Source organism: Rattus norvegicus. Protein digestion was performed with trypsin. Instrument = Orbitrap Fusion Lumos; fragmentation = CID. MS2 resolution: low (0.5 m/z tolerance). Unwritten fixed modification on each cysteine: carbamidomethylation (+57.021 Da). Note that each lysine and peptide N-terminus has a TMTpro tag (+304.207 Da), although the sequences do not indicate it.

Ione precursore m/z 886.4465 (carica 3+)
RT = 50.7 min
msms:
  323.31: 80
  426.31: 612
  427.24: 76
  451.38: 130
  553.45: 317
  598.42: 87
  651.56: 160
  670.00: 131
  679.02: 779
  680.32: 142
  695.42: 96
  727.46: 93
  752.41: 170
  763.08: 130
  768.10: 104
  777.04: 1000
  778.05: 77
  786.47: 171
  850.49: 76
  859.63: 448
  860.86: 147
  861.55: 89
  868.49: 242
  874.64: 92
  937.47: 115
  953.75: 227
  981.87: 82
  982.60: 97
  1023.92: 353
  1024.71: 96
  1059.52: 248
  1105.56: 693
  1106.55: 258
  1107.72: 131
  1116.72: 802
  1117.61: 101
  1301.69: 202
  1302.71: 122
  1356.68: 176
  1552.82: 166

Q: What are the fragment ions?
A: y4 426.31, y12^2 553.45, y6 598.42, y14^2 651.56, b11^2 679.02, y7 or b4 695.42, b12^2 727.46, y8 752.41, b13-H2O^2 768.10, b13^2 777.04, y10 937.47, b17^2 953.75, y21^2 or b18^2 981.87, b7 982.60, b20^2 1059.52, y12 1105.56, y12 13C 1106.55, b21^2 1116.72, y14 1301.69, y14 13C 1302.71, b11 1356.68, b13 1552.82

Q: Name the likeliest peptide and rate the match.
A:
1. HGPVSAEGTTDPVPAGQGPGDPGPR - 99%

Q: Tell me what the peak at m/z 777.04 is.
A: m/z 777.04 is assigned as b13^2, that is, the first 13 residues (HGPVSAEGTTDPV), charge 2+.

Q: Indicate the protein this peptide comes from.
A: Tenascin XB (Tnxb, A0A8I6AJ44), residues 3798 to 3822; it is shared, with other genes numbering 2.

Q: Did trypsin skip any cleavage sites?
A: Count: 0.

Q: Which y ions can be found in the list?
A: y4, y6, y8, y10, y12 and y14.